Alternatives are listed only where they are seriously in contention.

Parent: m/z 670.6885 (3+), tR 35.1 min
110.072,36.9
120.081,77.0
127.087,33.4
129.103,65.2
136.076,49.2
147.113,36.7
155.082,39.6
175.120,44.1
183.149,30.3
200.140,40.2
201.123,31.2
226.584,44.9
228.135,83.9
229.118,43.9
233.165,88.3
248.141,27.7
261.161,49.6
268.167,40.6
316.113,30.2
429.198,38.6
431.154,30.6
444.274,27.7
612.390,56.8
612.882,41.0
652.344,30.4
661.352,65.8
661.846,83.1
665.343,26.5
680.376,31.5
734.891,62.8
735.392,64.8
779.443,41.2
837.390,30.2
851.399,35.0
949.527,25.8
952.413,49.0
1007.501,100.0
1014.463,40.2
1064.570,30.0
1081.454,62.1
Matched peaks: y1 175.120 | y9 1007.501 | y13++ 734.891 | b2 229.118 | b4 429.198 | a2 201.123 | int(DEA) 316.113 | imm(H) 110.072 | imm(Y) 136.076 | y13++ 13C 735.392
Peptide call: LDEAIPVKHPAGIYEAMR (good, 90%)
Formula: C90H144N24O26S | Error: +1.6 ppm | Share of listed intensity explained: 27% | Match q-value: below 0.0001 | Neutral mass: 2009.044 Da | Residues whose order the peaks leave open: L1-D2, E3-A4, P6-H9, P10-M17

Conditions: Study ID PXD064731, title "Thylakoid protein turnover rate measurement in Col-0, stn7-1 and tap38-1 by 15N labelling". The sample analysed here came from Arabidopsis thaliana. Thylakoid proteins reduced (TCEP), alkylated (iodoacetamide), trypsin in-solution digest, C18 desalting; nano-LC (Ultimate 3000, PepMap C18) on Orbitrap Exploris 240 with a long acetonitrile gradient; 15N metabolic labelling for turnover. Conditions of this sample: strain: Col-0; genotype: wild type; treatment: 15N metabolic labelling. The protease here was trypsin. Instrument and fragmentation method: Orbitrap Exploris 240, HCD.